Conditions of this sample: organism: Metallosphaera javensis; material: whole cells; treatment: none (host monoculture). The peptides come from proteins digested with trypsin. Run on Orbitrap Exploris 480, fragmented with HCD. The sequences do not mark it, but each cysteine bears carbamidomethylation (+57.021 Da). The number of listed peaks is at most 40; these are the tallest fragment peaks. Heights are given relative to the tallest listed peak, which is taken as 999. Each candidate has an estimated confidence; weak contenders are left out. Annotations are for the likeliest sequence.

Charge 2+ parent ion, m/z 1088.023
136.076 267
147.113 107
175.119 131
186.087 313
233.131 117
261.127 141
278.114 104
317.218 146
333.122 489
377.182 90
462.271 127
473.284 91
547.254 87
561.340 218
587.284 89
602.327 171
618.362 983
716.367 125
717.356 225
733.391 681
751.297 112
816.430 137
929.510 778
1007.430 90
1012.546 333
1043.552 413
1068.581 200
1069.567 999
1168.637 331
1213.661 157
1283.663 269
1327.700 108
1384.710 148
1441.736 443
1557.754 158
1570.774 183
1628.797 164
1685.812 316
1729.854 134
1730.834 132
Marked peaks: y1+ +K 147.113, y3+ +GI 317.218, y5+ +PF 561.340, y6+ +G 618.362, y7+ +N(+0.98) 733.391, y9+ +PV 929.510, y10+ +N 1043.552, y12+ +GI 1213.661, y13+ +N 1327.700, y15+ +DD 1557.754, y16+ +A 1628.797, y17+ +T 1729.854, b2+ +GQ 186.087, b3+ +M(+15.99) 333.122, b5+ +LT 547.254, y7-NH3+ 716.367, int. M(+15.99)L-CO 233.131, int. M(+15.99)L 261.127
Ranked matches:
1. GQM(+15.99)LTADDNGINPVN(+0.98)GPFGIK (confidence 99%)
Modifications: oxidation on M3 and deamidation on N15
Calculated monoisotopic mass: 2174.0314 Da
Matched intensity: 52%
Cleavages seen: 14 of 20
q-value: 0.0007
Observed mass: 2174.031 Da
Order taken from the database: G1-Q2, G10-I11, P13-V14, P17-F18, G19-I20